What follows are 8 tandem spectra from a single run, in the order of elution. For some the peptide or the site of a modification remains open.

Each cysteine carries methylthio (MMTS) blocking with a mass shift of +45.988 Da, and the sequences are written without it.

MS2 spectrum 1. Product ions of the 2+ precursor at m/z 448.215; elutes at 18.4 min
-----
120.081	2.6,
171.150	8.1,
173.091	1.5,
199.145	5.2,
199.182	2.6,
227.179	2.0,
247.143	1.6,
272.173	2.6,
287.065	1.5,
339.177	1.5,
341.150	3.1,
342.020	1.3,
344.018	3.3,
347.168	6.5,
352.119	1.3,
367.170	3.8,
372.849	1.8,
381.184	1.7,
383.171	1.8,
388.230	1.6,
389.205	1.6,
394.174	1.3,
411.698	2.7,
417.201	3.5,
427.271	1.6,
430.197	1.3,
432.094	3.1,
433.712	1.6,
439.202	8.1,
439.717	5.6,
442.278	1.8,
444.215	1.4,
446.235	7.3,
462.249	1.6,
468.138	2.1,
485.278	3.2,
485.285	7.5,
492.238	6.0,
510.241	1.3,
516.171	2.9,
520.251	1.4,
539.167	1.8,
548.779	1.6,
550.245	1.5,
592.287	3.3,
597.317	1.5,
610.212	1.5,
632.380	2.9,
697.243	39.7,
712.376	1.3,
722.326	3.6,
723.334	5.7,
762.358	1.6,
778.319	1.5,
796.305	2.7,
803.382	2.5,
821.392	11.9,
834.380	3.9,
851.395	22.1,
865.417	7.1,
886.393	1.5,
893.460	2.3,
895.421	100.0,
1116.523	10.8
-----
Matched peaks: none made
Likeliest peptide: no confident match

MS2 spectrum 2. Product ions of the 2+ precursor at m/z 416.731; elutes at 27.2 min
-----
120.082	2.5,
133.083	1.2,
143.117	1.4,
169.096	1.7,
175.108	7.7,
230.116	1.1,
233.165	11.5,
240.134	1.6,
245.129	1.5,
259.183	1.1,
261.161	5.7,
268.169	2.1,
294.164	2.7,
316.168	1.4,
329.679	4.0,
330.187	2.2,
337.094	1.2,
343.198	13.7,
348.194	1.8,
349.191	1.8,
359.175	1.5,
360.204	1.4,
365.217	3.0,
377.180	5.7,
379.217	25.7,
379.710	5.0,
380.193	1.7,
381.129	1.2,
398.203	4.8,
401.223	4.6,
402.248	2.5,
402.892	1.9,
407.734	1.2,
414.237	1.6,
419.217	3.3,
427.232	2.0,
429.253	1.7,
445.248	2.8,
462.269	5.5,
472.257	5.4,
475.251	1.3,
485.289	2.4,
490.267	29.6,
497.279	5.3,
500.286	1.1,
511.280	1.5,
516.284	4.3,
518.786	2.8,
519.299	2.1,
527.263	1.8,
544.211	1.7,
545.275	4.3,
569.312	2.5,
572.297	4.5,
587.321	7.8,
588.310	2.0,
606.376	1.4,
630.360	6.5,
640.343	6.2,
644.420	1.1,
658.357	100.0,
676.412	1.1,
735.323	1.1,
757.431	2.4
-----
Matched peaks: Imm-F at 120.082, int(AP) at 169.096, y2 at 175.108, int(SAA) at 230.116, a2 at 233.165, int(AAP) at 240.134, b2 at 261.161, int(PAV) at 268.169, b3-18 at 330.187, y4 at 343.198, b3 at 348.194, b4-18 at 401.223, parent-18^2 at 407.734, y5 at 414.237, a5 at 462.269, b5-18 at 472.257, b5 at 490.267, b6-18 at 569.312, y7 at 572.297, b6 at 587.321, a7 at 630.360, b7-18 at 640.343, b7 at 658.357, b8 at 757.431
Likeliest peptide: FISAAPAVG (confidence 95%)
Source protein: Uncharacterized protein (Tb05.28F8.630, Q57W27)

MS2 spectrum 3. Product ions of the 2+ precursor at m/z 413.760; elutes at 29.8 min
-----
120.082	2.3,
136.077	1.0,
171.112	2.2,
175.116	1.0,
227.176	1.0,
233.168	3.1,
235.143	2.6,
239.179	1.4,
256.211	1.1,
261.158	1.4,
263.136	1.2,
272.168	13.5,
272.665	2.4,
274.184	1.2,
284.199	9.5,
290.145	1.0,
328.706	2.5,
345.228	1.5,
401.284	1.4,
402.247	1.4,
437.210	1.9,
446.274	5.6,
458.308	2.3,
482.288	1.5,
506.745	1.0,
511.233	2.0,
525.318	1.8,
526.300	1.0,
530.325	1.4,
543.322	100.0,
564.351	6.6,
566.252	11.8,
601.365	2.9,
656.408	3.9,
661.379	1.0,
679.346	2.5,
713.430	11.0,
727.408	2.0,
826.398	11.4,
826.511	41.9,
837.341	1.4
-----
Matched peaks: b2 at 171.112, y1 at 175.116, a3 at 256.211, y5^2 at 272.168, y5^2 M+1 at 272.665, b3 at 284.199, y6^2 at 328.706, y3 at 345.228, y4 at 446.274, b5 at 482.288, y5-18 at 525.318, y5-17 at 526.300, y5 at 543.322, y6 at 656.408, y7 at 713.430, parent at 826.511
Likeliest peptide: IGIPTLGR (confidence 90%)
Source protein: Histone RNA hairpin-binding protein RNA-binding domain-containing protein (Tb03.30P12.770, Q57ZC0)

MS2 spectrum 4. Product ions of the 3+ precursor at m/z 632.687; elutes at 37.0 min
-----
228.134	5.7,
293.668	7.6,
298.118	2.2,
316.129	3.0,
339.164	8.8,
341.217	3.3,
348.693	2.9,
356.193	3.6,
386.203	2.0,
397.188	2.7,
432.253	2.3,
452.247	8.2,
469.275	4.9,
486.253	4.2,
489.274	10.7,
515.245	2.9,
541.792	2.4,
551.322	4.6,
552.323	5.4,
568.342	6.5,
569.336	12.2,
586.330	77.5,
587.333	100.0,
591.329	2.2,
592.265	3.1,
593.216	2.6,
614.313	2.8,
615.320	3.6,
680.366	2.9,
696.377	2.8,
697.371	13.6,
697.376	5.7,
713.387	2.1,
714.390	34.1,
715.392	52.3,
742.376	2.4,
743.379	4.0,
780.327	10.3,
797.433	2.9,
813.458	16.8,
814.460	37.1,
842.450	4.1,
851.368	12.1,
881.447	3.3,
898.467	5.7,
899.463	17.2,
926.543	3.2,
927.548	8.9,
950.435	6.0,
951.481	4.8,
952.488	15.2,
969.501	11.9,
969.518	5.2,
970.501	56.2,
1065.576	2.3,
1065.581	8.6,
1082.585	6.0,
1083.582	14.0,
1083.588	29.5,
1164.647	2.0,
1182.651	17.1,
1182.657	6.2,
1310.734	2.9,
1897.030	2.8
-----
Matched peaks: none made
Likeliest peptide: unidentified

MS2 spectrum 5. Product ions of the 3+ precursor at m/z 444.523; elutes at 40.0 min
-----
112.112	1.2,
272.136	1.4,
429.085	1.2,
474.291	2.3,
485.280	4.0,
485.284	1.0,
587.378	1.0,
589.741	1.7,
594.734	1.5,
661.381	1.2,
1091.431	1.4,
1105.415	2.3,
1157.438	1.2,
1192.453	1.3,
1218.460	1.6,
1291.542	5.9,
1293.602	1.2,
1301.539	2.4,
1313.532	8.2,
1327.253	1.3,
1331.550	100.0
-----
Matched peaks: none made
Likeliest peptide: unassigned

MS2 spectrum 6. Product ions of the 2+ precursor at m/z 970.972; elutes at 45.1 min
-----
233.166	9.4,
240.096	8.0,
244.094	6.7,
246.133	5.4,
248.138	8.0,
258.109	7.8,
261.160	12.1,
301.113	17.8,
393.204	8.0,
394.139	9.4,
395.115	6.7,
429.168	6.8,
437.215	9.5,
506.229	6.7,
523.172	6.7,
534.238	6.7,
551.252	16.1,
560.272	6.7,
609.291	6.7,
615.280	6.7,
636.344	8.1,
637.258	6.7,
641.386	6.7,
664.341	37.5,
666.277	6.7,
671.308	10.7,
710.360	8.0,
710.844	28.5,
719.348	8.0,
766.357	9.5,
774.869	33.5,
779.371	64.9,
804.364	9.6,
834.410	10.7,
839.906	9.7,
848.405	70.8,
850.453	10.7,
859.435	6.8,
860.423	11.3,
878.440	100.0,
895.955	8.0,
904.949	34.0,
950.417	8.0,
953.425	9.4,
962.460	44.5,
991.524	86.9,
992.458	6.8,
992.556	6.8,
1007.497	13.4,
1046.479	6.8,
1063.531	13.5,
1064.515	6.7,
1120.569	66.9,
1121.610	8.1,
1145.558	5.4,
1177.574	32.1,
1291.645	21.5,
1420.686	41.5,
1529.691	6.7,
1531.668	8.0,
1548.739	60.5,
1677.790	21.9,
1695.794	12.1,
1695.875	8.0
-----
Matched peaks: none made
Likeliest peptide: not identified

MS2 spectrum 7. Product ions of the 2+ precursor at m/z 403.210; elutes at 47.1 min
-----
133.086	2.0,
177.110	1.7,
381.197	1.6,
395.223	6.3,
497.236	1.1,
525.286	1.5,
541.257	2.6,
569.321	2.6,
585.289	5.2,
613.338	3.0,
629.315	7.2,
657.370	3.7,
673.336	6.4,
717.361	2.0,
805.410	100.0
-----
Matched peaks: none made
Likeliest peptide: no peptide assigned

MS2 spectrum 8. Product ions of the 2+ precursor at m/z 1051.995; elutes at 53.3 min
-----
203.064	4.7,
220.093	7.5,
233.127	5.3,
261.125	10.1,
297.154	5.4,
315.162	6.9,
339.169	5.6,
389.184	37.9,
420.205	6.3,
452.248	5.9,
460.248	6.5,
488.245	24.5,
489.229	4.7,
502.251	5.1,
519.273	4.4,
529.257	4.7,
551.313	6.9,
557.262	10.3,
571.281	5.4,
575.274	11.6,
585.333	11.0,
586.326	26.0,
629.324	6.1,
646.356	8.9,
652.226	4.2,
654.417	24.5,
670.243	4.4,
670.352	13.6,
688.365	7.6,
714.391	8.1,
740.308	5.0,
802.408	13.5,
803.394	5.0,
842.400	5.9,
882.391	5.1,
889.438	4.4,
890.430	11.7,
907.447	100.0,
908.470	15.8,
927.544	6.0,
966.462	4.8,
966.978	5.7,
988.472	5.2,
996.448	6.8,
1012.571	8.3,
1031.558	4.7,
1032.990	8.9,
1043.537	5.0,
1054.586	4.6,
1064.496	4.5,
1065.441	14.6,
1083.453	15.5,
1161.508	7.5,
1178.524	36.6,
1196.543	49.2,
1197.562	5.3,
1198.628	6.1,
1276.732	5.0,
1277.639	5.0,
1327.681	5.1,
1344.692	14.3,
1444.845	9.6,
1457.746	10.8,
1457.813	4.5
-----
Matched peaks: none made
Likeliest peptide: unidentified

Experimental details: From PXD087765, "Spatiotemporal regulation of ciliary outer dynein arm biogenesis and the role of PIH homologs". organism=Trypanosoma brucei. The sample: genotype: PIH1D1 RNAi knockdown. Digestion: trypsin. The measurements were made on TripleTOF 5600.